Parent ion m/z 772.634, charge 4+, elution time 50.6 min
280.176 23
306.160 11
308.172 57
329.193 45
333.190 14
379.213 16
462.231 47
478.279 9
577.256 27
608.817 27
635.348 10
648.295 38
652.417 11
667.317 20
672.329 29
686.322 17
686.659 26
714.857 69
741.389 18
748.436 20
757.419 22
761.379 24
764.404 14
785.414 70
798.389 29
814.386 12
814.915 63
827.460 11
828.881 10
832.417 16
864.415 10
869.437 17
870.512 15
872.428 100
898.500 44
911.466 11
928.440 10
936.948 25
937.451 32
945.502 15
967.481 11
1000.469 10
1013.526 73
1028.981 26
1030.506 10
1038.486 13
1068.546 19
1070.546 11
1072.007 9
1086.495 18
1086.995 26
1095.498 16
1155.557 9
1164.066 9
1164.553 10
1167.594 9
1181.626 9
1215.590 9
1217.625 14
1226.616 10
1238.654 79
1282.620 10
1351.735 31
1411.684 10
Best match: GELRDTILDW(ox)EDSLPDRDLALADEASR
Certainty: 0.90
Mods: oxidation on W10
Chemical formula: C130H207N37O50
Theoretical neutral mass: 3086.4793 Da
Explained intensity: 57%
Backbone bonds with an ion: 16 of 26
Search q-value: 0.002
Protein: NAD-dependent protein deacylase sirtuin-6 (SIRT6, Q8N6T7)
Residues: 179-205
Species: Homo sapiens
Fragment assignments:
y3: 333.19
y4: 462.23
y5: 577.26
y6: 648.30
y7: 761.38
y8: 832.42
y9: 945.50
y11^2: 608.82
y13^2: 714.86
y15^2: 814.92
y16^2: 872.43
y17^2: 936.95
y19^2: 1095.50
b6: 672.33
b7: 785.41
b8: 898.50
b9: 1013.53
b10: 1215.59
b18^2: 1072.01
b20^2: 1164.07
y13-17: 1411.68
y17-17^2: 928.44
y18-18^2: 1028.98
y19-18^2: 1086.50
y19-17^2: 1087.00
b20-17^2: 1155.56
a7: 757.42
y17^2 isotope: 937.45

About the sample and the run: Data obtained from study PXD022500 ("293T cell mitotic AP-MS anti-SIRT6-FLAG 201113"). Organism(s): Homo sapiens. Recorded for this sample: strain: HEK293T; material: cells; treatment: paclitaxel (mitotic arrest); time: mitosis; medium: DMEM with 10% fetal bovine serum; extract: anti-FLAG immunoprecipitation, in-gel digest. The enzyme used for digestion was trypsin. Instrument: Q Exactive HF; fragmentation: HCD.